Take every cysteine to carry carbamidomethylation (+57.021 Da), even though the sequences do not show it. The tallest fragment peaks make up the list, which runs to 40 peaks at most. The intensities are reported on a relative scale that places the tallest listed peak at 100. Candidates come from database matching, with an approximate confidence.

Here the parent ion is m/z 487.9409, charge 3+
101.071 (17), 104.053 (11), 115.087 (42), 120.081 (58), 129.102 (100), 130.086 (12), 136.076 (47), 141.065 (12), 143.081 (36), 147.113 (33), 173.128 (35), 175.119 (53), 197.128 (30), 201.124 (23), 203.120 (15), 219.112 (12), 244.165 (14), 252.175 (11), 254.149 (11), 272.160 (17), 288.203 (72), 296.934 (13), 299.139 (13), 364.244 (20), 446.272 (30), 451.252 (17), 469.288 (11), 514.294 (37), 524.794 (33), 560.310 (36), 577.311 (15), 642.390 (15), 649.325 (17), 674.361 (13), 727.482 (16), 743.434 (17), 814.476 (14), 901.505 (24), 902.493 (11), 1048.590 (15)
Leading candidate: AASLAFSATKPLER (confidence 0.99)
Elemental formula: C65H108N18O20; Calculated mass: 1460.7987 Da; Matched intensity: 41%; Bond coverage: 9 of 13; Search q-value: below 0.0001; From protein: UDP-N-acetylmuramoylalanine--D-glutamate ligase (murD, A0ABM5LW72); Protein positions: 239-252; Precursor neutral mass: 1460.801 Da; Order not shown by the fragments: S3-L4, P11-E13
Fragment annotation:
| m/z | ion |
|---|---|
| 120.081 | F immonium |
| 175.119 | y1 |
| 115.087 | a2 |
| 514.294 | y4 |
| 143.081 | b2 |
| 560.310 | y10^2 |
| 524.794 | y9^2 |
| 901.505 | y8 |
| 272.160 | internal-ASL |
| 743.434 | y6 |
| 451.252 | y8^2 |
| 1048.590 | y9 |
| 642.390 | y5 |
| 814.476 | y7 |
| 254.149 | internal-ASL-18 |

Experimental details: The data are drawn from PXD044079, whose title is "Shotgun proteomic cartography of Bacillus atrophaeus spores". The sample was prepared from Bacillus atrophaeus ATCC 9372. The sample: strain: ATCC 9372; material: spores; extract: SDS-PAGE single band, trypsin digest. The sample was digested using trypsin. MS instrument: Q Exactive HF.